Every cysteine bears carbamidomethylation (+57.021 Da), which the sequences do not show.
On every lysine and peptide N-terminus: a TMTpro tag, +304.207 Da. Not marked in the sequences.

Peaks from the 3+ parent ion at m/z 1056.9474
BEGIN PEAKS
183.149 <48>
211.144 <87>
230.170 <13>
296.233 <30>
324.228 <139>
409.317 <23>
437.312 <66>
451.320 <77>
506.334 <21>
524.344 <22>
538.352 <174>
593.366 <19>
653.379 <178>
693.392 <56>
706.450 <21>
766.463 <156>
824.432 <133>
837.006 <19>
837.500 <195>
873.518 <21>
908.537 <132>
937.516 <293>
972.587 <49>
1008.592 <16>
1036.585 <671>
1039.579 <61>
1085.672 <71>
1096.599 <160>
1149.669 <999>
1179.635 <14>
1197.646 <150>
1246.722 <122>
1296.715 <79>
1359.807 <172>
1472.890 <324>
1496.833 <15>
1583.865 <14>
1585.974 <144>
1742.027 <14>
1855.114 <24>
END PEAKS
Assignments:
- 451.320: y(1) +K
- 538.352: y(2) +S
- 653.379: y(3) +D
- 766.463: y(4) +L
- 837.500: y(5) +A
- 908.537: y(6) +A
- 1039.579: y(7) +M
- 1096.599: y(8) +G
- 1197.646: y(9) +T
- 1296.715: y(10) +V
- 1496.833: y(12) +SL
- 1583.865: y(13) +S
- 693.392: b(3) +M(ox)LQ
- 824.432: b(4) +M
- 937.516: b(5) +L
- 1036.585: b(6) +V
- 1149.669: b(7) +L
- 1246.722: b(8) +P
- 1359.807: b(9) +L
- 1472.890: b(10) +I
- 1585.974: b(11) +I
- 1179.635: y(9)-H2O
- 873.518: b(5)-CH4SO
- 972.587: b(6)-CH4SO
- 1085.672: b(7)-CH4SO
- 1742.027: b(13)-H2O
- 1855.114: b(14)-H2O
- 1008.592: a(6)
- 183.149: internal LP-CO
- 211.144: internal LP
- 324.228: internal LPL
- 437.312: internal LPLI
- 524.344: internal PLIIS
Likeliest peptide: M(ox)LQMLVLPLIISSLVTGMAALDSK
How sure: fairly confident, 95%
Modifications: oxidation on M1
Chemical formula: C130[13C]14H252N28[15N]4O39S3
Precursor error: -0.9 ppm
Bond coverage: 20 of 23
Order taken from the database: M1-Q3, S13-L14

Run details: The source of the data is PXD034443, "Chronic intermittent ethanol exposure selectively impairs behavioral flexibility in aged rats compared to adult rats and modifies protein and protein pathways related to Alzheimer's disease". Material from Rattus norvegicus was analysed. Proteins were digested with trypsin. Instrument | Q Exactive HF.